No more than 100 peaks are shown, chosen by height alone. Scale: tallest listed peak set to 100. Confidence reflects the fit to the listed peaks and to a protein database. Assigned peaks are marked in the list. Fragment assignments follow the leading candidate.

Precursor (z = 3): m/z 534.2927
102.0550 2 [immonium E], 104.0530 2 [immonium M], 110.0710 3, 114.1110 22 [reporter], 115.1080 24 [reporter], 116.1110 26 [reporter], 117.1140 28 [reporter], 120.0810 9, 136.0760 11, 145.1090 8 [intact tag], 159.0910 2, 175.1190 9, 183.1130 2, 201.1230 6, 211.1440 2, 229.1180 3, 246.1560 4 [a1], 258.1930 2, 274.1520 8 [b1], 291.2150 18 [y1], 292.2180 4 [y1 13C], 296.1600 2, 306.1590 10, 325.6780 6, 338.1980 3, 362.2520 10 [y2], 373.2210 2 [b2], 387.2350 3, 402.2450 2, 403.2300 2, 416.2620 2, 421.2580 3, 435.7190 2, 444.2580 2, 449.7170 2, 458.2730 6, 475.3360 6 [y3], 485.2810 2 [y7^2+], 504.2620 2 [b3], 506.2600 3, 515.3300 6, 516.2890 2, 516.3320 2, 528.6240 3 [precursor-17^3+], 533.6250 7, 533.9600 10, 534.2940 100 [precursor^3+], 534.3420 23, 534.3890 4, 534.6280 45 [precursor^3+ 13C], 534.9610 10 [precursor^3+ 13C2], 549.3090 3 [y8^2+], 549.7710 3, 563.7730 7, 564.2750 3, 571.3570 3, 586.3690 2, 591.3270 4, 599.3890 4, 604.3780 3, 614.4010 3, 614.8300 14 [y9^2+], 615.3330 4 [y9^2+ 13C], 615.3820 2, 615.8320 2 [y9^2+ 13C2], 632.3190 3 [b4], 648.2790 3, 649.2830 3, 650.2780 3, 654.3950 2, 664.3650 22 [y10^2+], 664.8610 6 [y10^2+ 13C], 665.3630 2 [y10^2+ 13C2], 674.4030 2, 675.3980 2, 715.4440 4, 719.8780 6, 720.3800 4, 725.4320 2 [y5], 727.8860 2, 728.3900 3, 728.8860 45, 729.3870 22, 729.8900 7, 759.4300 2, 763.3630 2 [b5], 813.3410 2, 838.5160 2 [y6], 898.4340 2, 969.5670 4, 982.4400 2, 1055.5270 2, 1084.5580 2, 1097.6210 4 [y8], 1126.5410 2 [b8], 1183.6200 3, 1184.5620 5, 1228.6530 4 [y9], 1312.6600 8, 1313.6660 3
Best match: [iTRAQ4plex]-EVMQMLVELAK[iTRAQ4plex], carrying a sodium ion in place of a proton (+21.982 Da) at an undetermined site (prob. 0.90)
Precursor neutral mass: 1599.856 Da

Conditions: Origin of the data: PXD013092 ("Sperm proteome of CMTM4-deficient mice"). The sample under study is from Mus musculus. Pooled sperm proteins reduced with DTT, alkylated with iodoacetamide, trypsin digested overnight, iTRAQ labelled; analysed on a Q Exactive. Conditions of this sample: material: sperm; itraq mix: Cmtm4 knockout and wild type. The digest was prepared with trypsin. Data acquired on Q Exactive.